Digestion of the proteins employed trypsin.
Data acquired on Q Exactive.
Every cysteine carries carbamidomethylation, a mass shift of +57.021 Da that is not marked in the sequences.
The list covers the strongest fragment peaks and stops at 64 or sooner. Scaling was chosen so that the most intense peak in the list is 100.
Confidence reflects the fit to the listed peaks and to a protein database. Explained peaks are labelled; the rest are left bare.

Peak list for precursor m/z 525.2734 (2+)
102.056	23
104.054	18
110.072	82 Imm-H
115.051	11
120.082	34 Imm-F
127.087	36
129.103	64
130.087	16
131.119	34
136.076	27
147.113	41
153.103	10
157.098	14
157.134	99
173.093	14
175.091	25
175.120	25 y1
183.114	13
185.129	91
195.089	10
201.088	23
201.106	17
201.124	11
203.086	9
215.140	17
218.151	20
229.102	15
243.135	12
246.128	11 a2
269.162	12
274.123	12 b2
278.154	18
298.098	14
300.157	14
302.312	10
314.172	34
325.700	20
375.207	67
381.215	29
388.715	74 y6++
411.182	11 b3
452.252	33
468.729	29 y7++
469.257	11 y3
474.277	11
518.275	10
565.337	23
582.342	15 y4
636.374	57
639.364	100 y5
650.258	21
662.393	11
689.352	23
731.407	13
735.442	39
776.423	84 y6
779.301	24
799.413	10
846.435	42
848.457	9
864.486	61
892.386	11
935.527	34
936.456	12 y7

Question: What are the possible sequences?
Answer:
1) LCHGLFFR	99%

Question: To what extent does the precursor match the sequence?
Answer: Expected m/z 525.2711; deviation +4.4 ppm.

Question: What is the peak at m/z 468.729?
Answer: m/z 468.729 is identified as y7++, representing the last 7 residues (CHGLFFR), charge 2+.

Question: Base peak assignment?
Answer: The peak at m/z 639.364 is assigned to y5, which represents the last 5 residues (GLFFR), charge 1+.

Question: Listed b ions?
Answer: b2 and b3.